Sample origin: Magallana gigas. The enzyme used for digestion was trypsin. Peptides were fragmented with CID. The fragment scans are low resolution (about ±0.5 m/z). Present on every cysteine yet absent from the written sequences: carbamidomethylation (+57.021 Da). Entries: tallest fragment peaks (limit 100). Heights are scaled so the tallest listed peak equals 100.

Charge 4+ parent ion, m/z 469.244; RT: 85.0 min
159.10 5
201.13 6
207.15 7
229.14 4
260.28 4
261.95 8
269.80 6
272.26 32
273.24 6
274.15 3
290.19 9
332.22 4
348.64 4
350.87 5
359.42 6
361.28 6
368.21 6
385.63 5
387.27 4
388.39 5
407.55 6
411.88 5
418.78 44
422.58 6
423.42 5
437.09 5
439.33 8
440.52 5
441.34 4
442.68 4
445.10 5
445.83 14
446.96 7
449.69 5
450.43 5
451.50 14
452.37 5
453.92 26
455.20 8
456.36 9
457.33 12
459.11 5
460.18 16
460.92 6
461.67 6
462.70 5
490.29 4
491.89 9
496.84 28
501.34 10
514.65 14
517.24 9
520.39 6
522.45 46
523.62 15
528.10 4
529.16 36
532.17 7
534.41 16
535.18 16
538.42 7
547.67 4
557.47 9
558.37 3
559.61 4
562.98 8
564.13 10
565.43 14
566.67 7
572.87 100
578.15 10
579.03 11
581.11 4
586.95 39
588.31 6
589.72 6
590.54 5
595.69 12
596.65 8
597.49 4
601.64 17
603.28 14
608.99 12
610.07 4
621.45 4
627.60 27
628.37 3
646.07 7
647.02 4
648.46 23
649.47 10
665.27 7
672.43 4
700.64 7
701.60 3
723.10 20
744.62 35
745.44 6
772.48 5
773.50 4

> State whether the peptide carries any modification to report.
No modifications to list.

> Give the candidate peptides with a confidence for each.
GTDISFPIYSIHRDPR
How sure: almost certain, 99%

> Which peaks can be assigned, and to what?
272.26  y2
522.45  y8++
579.03  y9++
627.60  y10++
418.78  y10+++
572.87  y14+++
159.10  b2
535.18  b14+++
603.28  b6-H2O
496.84  y12+++ or b13+++
744.62  y12++ or b13++

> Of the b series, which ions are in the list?
b2 and b14.